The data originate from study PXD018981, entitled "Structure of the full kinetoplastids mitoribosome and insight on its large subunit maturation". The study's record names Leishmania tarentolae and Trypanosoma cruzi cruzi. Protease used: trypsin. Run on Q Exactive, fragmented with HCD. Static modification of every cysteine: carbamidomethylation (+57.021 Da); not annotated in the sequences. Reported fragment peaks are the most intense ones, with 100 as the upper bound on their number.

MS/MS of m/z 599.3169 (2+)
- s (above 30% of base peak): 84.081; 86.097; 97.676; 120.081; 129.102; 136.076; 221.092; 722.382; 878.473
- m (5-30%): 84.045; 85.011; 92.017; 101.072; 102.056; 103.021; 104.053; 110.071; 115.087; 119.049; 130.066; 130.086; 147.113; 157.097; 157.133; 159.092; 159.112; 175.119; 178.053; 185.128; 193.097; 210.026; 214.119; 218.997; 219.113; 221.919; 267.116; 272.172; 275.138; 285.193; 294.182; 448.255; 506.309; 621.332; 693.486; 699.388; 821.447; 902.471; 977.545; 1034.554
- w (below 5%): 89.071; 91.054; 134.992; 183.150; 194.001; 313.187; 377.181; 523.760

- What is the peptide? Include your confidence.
  YGVGVTDLFAR, 99%

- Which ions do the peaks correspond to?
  [(175.12, "y1"), (506.31, "y4"), (621.33, "y5"), (722.38, "y6"), (821.45, "y7"), (878.47, "y8"), (977.55, "y9"), (1034.55, "y10"), (221.09, "b2"), (377.18, "b4"), (193.10, "a2"), (129.10, "int GV-CO"), (157.10, "int GV"), (214.12, "int GVG"), (219.11, "int FA"), (313.19, "int GVGV"), (86.10, "immonium L/I"), (120.08, "immonium F"), (136.08, "immonium Y")]